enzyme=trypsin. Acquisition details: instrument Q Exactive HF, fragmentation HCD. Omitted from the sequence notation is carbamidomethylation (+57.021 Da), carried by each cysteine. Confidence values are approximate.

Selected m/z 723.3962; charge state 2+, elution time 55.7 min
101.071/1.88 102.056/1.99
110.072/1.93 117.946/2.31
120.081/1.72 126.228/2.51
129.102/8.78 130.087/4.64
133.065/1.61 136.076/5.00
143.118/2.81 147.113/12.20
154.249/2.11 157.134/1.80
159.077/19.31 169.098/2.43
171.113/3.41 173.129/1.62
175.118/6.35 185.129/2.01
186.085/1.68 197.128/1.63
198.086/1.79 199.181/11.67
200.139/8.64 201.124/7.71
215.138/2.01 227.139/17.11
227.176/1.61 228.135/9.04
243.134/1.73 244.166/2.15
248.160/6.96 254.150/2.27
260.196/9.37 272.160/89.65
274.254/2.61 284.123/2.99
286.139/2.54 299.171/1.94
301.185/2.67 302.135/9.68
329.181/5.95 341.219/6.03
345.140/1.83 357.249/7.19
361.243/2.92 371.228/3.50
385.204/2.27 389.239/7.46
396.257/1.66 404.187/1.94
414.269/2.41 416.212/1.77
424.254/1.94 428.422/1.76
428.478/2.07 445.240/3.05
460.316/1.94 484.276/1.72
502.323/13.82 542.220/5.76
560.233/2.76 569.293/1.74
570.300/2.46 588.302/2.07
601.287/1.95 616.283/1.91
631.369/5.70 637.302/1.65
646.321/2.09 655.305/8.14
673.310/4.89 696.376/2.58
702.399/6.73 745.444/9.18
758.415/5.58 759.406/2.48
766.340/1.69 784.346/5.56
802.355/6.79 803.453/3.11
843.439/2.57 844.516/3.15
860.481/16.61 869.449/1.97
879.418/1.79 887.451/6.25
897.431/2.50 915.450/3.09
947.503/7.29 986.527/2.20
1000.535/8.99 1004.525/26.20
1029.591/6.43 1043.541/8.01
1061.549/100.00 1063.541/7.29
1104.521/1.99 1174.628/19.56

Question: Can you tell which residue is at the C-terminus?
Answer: Lysine, K.

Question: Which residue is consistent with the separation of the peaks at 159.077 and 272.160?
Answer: The residue mass of leucine or isoleucine (L/I) is 113.084, which matches the gap of 113.083.

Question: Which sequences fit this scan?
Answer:
- TGLIGGSGTAEIELK | very strong

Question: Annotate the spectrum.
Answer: 102.056 (Imm-E), 129.102 (y1-H2O), 130.087 (y1-NH3), 143.118 (int(GL-CO)), 147.113 (y1), 159.077 (b2), 171.113 (int(GL)), 199.181 (int(LI-CO)), 215.138 (int(EI-CO)), 227.176 (int(LI)), 228.135 (int(IGG)), 243.134 (int(EI)), 244.166 (a3), 254.150 (b3-H2O), 260.196 (y2), 272.160 (b3), 341.219 (int(GLIG)), 371.228 (y3-H2O), 389.239 (y3), 424.254 (b5-H2O), 502.323 (y4), 631.369 (y5), 702.399 (y6), 803.453 (y7), 843.439 (y8-NH3), 860.481 (y8), 947.503 (y9), 986.527 (y10-H2O), 1004.525 (y10), 1043.541 (y11-H2O), 1061.549 (y11), 1174.628 (y12)
Likely interfering peptide: VSDLGQVGEVVITK, charge 2, m/z 722.41; its peaks: 248.160 (y2), 302.135 (b3), 361.243 (y3), 460.316 (y4), 745.444 (y7), 844.516 (y8), 1029.591 (y10)